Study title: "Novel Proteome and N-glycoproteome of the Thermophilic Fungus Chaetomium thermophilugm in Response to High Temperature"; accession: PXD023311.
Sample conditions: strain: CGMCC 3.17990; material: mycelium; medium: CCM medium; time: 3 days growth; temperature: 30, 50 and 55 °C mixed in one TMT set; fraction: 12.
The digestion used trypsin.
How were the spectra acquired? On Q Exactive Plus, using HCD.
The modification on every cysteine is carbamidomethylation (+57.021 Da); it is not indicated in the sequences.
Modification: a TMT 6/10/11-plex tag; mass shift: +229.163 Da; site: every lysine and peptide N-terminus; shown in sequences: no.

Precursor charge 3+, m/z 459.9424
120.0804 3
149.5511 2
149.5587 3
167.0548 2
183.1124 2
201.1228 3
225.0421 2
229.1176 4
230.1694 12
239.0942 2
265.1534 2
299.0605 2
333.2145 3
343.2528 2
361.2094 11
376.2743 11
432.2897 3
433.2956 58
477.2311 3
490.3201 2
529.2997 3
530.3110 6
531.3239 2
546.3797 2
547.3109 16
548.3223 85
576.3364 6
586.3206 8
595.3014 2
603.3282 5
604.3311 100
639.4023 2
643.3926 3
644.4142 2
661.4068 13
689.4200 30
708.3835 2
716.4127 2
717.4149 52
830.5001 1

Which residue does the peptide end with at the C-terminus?
The residue is lysine (K).

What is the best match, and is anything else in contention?
MVSGIIDGK, 99%

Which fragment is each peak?
201.1228 int. ID-CO, 229.1176 int. ID, 230.1694 tag ion, 333.2145 a1, 361.2094 b1, 376.2743 y1, 433.2956 y2, 529.2997 b3-H2O, 530.3110 y3-H2O, 547.3109 b3, 548.3223 y3, 576.3364 a4, 586.3206 b4-H2O, 604.3311 b4, 643.3926 y4-H2O, 661.4068 y4, 689.4200 a5, 717.4149 b5, 830.5001 b6

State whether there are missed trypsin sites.
No missed cleavages.

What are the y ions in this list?
y1, y2, y3 and y4.

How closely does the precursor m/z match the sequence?
Referenced to the computed m/z of 459.9440, the error is -3.6 ppm.